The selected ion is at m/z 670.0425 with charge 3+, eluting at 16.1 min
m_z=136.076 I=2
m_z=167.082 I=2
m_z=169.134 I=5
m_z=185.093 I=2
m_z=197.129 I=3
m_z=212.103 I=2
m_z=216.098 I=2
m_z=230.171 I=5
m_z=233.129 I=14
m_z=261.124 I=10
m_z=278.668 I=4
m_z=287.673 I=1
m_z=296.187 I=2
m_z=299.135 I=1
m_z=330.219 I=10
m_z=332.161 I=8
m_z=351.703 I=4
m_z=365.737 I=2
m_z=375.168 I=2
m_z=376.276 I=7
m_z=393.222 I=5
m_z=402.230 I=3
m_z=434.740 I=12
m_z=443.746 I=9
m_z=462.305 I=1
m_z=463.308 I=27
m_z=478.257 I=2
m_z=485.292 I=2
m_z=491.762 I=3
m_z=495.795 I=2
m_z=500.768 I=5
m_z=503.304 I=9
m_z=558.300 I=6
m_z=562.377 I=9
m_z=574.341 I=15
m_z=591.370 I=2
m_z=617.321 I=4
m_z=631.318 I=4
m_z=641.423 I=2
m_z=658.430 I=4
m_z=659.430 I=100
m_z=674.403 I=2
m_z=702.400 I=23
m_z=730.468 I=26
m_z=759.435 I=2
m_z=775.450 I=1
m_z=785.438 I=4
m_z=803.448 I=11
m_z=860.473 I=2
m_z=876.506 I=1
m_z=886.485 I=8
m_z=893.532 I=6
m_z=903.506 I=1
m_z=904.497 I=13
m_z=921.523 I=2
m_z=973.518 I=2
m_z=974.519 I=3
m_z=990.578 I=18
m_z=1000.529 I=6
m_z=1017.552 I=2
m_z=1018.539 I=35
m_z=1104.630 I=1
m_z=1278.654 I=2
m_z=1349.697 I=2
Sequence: [TMT6plex]-TATAQTTNPYAPVSK[TMT6plex]
ID confidence: 99%
Formula: C83[13C]8H148N20[15N]2O28
Theoretical neutral mass: 2007.1043 Da
Bonds covered: 12 of 14
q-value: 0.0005
Precursor neutral mass: 2007.106 Da
Interpreted peaks: 136.076 = imm(Y); 169.134 = internal-PV-CO; 197.129 = internal-PV; 212.103 = internal-NP; 216.098 = internal-TN; 230.171 = intact tag; 233.129 = internal-PY-CO; 261.124 = internal-PY; 330.219 = y4^2; 332.161 = internal-PYA; 365.737 = y5^2; 375.168 = internal-NPY; 376.276 = y1; 463.308 = y2; 485.292 = b3-H2O; 495.795 = y7^2; 503.304 = b3; 562.377 = y3; 574.341 = b4; 641.423 = y4-H2O; 659.430 = y4; 674.403 = a5; 702.400 = b5; 730.468 = y5; 775.450 = a6; 785.438 = b6-H2O; 803.448 = b6; 876.506 = y6-NH3; 886.485 = b7-H2O; 893.532 = y6; 904.497 = b7; 990.578 = y7; 1000.529 = b8-H2O; 1018.539 = b8; 1104.630 = y8; 1278.654 = b10; 1349.697 = b11

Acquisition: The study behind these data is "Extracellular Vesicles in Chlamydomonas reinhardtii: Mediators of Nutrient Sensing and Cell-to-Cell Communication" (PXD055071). Origin (species): Chlamydomonas reinhardtii. Recorded for this sample: material: extracellular vesicles from culture medium. Digested with trypsin. The fragmentation method was HCD, and the measurements were made on Orbitrap Fusion.